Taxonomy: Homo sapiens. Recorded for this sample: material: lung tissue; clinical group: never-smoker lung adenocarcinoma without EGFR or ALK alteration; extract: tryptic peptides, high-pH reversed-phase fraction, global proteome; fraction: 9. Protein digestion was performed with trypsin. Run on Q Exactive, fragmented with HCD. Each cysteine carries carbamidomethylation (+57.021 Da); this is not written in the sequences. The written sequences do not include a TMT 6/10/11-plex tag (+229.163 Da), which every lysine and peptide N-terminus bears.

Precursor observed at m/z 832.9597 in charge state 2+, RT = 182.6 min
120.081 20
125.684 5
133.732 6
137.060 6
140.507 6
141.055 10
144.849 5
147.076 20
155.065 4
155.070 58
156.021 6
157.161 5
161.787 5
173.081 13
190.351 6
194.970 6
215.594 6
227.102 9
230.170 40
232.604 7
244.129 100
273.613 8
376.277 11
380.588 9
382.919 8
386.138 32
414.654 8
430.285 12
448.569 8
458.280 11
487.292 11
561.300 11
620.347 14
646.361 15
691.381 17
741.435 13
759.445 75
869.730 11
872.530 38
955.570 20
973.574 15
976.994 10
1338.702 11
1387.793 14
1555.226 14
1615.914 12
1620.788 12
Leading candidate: DLSTLLTMFGLPQ
ID confidence: 0.99
Elemental formula: C73[13C]4H126N15[15N]O22S | Calculated monoisotopic mass: 1663.9058 Da | Precursor error: -0.6 ppm | Matched intensity: 52% | Organism: Homo sapiens | Precursor neutral mass: 1663.905 Da
Annotated peaks: y1 at 147.076; y2 at 244.129; y5 at 561.300; b2 at 458.280; b4 at 646.361; b5 at 759.445; b6 at 872.530; b7 at 973.574; y2-17 at 227.102; b5-18 at 741.435; b7-18 at 955.570; a2 at 430.285; imm(F) at 120.081; tag ion at 230.170